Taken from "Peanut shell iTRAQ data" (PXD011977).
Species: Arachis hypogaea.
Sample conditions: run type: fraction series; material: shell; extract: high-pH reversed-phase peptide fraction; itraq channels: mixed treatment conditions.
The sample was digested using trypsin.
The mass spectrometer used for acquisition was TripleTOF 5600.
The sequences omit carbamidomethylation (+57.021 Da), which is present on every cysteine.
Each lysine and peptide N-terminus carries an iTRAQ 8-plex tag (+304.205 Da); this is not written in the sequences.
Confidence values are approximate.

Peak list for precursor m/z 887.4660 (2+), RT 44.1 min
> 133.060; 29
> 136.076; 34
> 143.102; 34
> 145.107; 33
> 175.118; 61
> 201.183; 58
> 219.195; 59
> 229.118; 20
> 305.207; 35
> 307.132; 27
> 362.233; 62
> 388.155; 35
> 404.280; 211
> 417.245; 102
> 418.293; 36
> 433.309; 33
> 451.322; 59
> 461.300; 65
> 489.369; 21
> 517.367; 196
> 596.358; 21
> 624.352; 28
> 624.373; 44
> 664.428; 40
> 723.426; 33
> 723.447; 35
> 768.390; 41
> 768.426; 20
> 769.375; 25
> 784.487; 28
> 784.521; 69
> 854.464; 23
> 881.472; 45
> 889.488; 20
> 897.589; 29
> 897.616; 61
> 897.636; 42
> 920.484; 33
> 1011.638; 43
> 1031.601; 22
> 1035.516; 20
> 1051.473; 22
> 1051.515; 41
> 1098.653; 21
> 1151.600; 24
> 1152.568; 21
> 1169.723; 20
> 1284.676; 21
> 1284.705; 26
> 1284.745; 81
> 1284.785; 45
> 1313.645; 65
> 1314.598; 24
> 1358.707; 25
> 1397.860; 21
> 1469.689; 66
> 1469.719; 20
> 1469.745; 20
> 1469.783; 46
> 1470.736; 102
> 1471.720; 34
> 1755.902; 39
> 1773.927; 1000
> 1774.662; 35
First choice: GVYVMMSGLDLER (confident)
Mods: only the fixed ones | Elemental formula: C70[13C]7H128N19[15N]O23S2 | Explained intensity: 18% | Precursor neutral mass: 1772.917 Da
Marked peaks: 136.076 = immonium Y, 175.118 = y1, 362.233 = b1, 417.245 = y3, 433.309 = a2, 461.300 = b2, 596.358 = a3, 624.373 = b3, 723.426 = b4, 854.464 = b5, 1051.473 = y9, 1313.645 = y11, 1470.736 = b11